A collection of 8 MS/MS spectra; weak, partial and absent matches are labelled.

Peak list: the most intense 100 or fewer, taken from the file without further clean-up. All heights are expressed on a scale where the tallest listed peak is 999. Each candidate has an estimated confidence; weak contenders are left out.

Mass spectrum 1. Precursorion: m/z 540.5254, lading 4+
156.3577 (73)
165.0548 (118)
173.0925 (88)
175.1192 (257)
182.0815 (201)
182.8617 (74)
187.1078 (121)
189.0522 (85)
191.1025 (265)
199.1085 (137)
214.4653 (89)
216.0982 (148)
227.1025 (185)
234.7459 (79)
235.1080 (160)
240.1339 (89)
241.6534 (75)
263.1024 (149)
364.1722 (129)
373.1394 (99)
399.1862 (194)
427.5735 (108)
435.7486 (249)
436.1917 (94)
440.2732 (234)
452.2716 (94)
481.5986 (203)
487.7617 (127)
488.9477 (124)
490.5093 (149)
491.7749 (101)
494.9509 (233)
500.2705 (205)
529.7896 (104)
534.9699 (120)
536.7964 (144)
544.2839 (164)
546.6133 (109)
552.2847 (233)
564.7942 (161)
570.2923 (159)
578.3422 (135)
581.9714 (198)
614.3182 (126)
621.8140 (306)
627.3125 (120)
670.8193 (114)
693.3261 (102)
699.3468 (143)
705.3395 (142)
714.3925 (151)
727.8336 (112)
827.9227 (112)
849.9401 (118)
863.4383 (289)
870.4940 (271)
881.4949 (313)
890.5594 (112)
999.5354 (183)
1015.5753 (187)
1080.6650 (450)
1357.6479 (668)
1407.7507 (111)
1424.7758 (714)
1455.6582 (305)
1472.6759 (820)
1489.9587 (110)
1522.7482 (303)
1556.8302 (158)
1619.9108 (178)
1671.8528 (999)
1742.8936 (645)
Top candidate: TNGKRKRKADTGNEDAPETA, probability 0.90
Labelled peaks: 191.1025 (y2 +TA), 216.0982 (b2 +TN), 578.3422 (b10++), 714.3925 (b13++ +TGN), 1556.8302 (b14 +E), 1671.8528 (b15 +D), 1742.8936 (b16 +A), 173.0925 (y2-H2O), 399.1862 (y4-H2O), 827.9227 (b15-NH3++), 863.4383 (b16-NH3++)

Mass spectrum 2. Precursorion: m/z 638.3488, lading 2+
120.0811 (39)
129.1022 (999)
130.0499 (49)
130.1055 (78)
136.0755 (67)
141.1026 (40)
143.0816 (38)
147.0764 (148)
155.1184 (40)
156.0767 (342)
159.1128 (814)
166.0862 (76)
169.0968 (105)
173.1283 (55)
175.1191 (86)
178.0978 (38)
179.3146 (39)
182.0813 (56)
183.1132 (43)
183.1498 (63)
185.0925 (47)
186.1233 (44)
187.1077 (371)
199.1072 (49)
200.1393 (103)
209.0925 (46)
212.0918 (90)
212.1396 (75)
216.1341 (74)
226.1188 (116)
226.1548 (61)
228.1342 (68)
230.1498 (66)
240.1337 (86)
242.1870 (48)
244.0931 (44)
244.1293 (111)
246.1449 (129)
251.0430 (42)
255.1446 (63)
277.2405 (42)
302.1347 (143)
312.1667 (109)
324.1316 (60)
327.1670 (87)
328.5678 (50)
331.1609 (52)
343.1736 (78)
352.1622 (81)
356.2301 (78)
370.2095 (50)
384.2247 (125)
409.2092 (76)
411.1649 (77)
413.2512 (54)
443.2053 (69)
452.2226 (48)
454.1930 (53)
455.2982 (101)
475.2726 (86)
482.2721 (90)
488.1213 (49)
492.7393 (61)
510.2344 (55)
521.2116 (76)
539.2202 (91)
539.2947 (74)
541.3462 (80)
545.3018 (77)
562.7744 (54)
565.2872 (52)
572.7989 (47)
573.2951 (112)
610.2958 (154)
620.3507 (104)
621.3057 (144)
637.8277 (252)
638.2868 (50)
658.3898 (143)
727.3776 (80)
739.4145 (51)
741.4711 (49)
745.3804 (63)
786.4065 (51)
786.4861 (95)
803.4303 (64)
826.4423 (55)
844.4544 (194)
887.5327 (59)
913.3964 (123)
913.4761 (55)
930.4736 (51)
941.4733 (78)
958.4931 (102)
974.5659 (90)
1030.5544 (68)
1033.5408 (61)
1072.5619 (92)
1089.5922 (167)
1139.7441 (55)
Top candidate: unidentified

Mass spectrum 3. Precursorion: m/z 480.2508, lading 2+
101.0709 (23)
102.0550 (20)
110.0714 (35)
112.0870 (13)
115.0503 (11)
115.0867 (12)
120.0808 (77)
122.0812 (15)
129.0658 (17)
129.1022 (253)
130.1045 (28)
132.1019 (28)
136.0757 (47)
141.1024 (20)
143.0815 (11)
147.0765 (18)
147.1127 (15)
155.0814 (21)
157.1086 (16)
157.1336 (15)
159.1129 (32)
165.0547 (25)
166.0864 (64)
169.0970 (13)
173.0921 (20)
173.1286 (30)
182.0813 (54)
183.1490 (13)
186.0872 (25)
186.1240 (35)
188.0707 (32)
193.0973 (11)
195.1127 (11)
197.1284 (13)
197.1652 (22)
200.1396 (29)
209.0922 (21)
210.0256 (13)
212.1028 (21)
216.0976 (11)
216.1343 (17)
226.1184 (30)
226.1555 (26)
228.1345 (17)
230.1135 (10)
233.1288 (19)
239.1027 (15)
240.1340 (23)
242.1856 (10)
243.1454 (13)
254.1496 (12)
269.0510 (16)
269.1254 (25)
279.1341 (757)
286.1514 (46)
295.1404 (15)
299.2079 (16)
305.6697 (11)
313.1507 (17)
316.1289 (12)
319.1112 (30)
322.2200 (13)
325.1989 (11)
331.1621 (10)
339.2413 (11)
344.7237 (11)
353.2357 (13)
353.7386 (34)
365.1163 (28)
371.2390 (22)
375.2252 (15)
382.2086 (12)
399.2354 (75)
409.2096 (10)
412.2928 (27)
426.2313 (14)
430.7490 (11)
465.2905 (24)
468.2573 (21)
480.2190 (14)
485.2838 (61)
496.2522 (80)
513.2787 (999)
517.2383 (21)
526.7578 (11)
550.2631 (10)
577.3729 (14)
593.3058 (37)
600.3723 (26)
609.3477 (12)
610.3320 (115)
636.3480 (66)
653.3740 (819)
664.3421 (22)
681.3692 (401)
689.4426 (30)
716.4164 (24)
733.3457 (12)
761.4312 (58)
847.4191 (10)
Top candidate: REINPAPY, probability 0.95
Labelled peaks: 182.0813 (y1 +Y), 279.1341 (y2 +P), 286.1514 (b2 +RE), 399.2354 (b3 +I), 513.2787 (b4 +N), 610.3320 (b5 +P), 305.6697 (b5++), 681.3692 (b6 +A), 269.1254 (b2-NH3), 382.2086 (b3-NH3), 496.2522 (b4-NH3), 593.3058 (b5-NH3), 664.3421 (b6-NH3), 371.2390 (a3), 485.2838 (a4), 653.3740 (a6), 141.1024 (int(PA-CO)), 169.0970 (int(PA)), 200.1396 (int(IN-CO)), 212.1028 (int(NP)), 228.1345 (int(IN)), 102.0550 (Imm-E), 112.0870 (Imm-R-NH3), 136.0757 (Imm-Y)

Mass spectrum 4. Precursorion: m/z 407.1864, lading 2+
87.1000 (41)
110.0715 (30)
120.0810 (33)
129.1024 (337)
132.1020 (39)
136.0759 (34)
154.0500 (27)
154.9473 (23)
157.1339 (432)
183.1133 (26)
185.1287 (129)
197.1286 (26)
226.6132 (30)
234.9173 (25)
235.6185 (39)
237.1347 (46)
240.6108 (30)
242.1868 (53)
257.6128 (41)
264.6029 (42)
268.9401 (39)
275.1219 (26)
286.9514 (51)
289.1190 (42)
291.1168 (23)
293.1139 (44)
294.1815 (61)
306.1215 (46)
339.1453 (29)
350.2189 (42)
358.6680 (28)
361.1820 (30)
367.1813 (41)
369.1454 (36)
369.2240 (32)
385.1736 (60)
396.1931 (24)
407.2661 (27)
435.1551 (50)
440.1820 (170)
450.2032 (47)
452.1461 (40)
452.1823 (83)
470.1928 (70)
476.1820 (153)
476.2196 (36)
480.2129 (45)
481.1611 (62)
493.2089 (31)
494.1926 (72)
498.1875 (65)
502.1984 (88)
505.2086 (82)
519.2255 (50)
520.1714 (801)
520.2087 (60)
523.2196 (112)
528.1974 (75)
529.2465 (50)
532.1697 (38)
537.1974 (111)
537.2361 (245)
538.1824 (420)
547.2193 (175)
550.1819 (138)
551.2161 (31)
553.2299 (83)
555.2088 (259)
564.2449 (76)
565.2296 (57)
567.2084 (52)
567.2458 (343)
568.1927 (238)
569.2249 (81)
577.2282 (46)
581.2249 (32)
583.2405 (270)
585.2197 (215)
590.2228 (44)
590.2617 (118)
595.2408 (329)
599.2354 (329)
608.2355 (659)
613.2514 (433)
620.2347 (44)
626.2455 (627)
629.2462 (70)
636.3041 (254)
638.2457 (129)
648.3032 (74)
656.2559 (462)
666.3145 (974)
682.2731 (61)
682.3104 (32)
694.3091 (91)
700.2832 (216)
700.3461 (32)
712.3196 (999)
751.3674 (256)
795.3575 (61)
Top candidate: none found

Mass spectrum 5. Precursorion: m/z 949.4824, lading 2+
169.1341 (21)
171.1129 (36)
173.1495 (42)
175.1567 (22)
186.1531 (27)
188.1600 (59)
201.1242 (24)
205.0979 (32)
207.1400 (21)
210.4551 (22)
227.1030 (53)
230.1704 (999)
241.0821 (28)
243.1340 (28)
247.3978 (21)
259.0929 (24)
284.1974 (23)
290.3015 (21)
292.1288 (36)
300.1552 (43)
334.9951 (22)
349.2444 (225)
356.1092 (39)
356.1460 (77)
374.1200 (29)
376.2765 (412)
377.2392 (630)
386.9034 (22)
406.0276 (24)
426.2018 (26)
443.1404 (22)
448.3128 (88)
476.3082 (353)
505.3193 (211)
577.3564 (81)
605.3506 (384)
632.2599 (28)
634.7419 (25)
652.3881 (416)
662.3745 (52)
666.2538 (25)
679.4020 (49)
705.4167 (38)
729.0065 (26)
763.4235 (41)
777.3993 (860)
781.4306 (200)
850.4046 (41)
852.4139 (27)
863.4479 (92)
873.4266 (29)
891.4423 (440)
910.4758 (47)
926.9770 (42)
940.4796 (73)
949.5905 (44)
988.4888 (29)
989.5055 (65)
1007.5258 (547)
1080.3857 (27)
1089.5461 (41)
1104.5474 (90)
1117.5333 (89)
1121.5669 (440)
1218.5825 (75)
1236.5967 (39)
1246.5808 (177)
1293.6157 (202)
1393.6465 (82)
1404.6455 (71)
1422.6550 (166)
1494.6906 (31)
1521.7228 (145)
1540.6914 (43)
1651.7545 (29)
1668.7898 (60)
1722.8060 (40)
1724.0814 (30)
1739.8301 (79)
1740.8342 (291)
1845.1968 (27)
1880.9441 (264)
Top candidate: unidentified

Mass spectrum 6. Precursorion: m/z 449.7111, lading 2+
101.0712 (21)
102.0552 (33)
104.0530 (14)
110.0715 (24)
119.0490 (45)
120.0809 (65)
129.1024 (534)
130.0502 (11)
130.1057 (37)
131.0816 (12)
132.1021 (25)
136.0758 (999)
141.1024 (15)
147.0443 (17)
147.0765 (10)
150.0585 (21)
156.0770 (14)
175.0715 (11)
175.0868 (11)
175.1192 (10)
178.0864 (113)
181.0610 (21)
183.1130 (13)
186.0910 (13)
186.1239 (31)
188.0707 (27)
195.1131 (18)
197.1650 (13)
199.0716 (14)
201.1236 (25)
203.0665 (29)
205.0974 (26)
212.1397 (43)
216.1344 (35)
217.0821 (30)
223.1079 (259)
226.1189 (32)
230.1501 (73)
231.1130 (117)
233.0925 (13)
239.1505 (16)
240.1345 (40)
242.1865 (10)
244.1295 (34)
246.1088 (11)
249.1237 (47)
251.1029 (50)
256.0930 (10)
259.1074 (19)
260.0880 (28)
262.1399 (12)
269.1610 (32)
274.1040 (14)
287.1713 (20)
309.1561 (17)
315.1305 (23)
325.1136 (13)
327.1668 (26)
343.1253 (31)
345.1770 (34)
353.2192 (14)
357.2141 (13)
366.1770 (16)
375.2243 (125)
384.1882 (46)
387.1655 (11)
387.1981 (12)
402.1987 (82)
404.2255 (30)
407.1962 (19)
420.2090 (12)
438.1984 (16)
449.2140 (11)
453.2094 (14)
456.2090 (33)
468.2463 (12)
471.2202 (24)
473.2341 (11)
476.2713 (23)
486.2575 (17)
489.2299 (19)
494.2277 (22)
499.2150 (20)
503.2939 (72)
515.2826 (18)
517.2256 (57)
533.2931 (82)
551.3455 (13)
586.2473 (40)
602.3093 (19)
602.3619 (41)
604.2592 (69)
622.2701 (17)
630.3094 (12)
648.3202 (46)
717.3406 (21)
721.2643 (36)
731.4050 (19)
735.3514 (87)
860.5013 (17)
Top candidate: YSDGTKDL, probability 0.90
Labelled peaks: 132.1021 (y1 +L), 375.2243 (y3 +KD), 476.2713 (y4 +T), 533.2931 (y5 +G), 648.3202 (y6 +D), 735.3514 (y7 +S), 251.1029 (b2 +YS), 357.2141 (y3-H2O), 515.2826 (y5-H2O), 630.3094 (y6-H2O), 717.3406 (y7-H2O), 233.0925 (b2-H2O), 223.1079 (a2), 256.0930 (int(DGT-H2O)), 260.0880 (int(SDG)), 269.1610 (int(GTK-H2O)), 274.1040 (int(DGT)), 287.1713 (int(GTK)), 327.1668 (int(TKD-H2O)), 345.1770 (int(TKD)), 402.1987 (int(DGTK)), 136.0758 (Imm-Y)

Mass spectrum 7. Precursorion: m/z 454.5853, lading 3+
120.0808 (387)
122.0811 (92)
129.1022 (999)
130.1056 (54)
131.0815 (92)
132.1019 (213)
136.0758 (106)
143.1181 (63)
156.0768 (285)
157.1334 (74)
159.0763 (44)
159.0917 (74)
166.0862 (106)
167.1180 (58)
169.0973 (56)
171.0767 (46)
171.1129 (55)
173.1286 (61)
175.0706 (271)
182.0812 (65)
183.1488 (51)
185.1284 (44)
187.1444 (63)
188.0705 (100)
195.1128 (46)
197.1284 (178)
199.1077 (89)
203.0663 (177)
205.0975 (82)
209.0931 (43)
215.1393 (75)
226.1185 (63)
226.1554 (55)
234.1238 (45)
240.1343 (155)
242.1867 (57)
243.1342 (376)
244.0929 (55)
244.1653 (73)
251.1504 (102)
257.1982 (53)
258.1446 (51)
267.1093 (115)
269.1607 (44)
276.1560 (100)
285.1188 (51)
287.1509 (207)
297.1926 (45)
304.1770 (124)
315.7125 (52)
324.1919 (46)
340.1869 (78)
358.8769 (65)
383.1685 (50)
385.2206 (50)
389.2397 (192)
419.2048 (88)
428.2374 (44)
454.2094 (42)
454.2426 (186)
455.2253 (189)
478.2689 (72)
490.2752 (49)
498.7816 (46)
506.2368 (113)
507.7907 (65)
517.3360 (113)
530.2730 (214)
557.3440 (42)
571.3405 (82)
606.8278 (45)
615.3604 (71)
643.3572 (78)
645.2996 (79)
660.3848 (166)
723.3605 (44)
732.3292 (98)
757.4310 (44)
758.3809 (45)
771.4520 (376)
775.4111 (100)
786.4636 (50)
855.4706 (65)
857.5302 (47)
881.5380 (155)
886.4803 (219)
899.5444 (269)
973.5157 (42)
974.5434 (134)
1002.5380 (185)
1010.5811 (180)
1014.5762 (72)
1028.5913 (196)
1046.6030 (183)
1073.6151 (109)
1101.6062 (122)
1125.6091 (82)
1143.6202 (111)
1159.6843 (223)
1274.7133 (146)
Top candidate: SDFRPELKKEL, probability 0.99
Labelled peaks: 132.1019 (y1 +L), 389.2397 (y3 +KE), 517.3360 (y4 +K), 315.7125 (y5++ +L), 1159.6843 (y9), 1274.7133 (y10 +D), 203.0663 (b2 +SD), 506.2368 (b4 +FR), 732.3292 (b6 +PE), 973.5157 (b8 +LK), 1101.6062 (b9 +K), 243.1342 (y2-H2O), 571.3405 (y9-H2O++), 606.8278 (b10-H2O++), 175.0706 (a2), 1073.6151 (a9), 340.1869 (int(PEL)), 419.2048 (int(DFR)), 530.2730 (int(FRPE)), 120.0808 (Imm-F)

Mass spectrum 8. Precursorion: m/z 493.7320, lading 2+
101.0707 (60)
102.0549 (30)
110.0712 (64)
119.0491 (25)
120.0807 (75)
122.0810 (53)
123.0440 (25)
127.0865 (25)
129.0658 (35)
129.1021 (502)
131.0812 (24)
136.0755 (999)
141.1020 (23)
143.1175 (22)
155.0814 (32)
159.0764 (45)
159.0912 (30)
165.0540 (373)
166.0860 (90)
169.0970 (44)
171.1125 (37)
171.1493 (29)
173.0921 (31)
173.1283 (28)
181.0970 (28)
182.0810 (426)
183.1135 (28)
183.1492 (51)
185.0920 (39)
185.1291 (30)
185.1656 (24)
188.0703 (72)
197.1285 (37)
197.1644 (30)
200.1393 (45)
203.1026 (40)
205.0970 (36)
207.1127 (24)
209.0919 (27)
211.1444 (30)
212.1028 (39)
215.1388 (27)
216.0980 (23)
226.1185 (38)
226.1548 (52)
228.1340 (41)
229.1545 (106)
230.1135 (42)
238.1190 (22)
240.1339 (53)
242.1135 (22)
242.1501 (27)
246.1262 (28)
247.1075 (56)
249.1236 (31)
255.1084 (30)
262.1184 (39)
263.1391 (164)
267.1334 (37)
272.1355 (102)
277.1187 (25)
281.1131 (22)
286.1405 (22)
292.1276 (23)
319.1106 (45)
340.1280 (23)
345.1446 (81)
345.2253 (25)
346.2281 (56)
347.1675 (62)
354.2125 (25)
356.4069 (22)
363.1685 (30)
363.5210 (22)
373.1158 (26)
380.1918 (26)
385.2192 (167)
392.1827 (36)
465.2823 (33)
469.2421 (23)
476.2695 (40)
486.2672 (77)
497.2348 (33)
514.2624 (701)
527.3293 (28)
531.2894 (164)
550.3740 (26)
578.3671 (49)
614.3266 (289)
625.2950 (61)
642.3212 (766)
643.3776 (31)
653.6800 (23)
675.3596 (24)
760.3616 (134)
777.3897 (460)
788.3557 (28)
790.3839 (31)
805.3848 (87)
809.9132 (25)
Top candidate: RDIEQYY, probability 0.90
Labelled peaks: 182.0810 (y1 +Y), 345.1446 (y2 +Y), 272.1355 (b2 +RD), 385.2192 (b3 +I), 514.2624 (b4 +E), 642.3212 (b5 +Q), 805.3848 (b6 +Y), 255.1084 (b2-NH3), 497.2348 (b4-NH3), 249.1236 (b4-NH3++), 625.2950 (b5-NH3), 788.3557 (b6-NH3), 486.2672 (a4), 614.3266 (a5), 777.3897 (a6), 292.1276 (int(QY)), 101.0707 (Imm-Q), 102.0549 (Imm-E), 136.0755 (Imm-Y)

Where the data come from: Source organism: Caenorhabditis elegans. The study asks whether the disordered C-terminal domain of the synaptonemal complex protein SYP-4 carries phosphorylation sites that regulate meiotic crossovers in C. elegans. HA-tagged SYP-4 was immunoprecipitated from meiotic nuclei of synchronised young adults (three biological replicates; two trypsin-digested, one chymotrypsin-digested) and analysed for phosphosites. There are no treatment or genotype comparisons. Protein digestion was performed with chymotrypsin.